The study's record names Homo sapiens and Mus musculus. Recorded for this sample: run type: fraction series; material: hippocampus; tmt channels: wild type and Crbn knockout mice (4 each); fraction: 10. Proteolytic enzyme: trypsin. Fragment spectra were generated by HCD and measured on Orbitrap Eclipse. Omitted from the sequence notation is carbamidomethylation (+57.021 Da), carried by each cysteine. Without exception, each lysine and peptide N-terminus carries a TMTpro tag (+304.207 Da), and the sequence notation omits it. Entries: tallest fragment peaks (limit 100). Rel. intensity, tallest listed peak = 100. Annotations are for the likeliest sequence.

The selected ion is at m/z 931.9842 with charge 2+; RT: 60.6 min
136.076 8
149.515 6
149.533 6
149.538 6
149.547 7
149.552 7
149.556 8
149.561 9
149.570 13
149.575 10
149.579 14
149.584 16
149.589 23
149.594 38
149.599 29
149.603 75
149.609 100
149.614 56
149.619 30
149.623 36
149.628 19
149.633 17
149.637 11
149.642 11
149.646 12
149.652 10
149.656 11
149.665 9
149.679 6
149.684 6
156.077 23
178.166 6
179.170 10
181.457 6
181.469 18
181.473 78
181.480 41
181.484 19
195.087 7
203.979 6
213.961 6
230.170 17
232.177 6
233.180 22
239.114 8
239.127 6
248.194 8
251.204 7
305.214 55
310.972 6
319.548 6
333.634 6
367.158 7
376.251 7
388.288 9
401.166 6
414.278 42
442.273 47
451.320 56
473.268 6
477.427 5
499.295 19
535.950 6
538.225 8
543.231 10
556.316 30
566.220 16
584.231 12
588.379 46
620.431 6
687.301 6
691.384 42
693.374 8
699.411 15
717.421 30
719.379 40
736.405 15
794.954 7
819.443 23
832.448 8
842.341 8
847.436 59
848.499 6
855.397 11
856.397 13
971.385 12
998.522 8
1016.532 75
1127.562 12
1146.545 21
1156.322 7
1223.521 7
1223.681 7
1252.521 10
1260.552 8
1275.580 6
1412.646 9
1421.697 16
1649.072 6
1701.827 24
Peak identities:
mz,ion
451.320,y1
588.379,y2
717.421,y3
832.448,y4
1016.532,y6
1421.697,y10
442.273,b1
499.295,b2
556.316,b3
719.379,b4
847.436,b5
1146.545,b8
1275.580,b9
1412.646,b10
699.411,y3-H2O
998.522,y6-H2O
1127.562,y7-NH3
414.278,a1
691.384,a4
819.443,a5
566.220,int PSDEH
136.076,immonium Y
305.214,intact tag
Possible peptides:
1) HGGYQPSDEHK [0.99]
Mods: only the fixed ones | Molecular formula: C69[13C]14H125N19[15N]4O25 | Precursor error: -1.6 ppm | Intensity explained: 37% | Protein match: Creatine kinase B-type (Ckb, Q04447)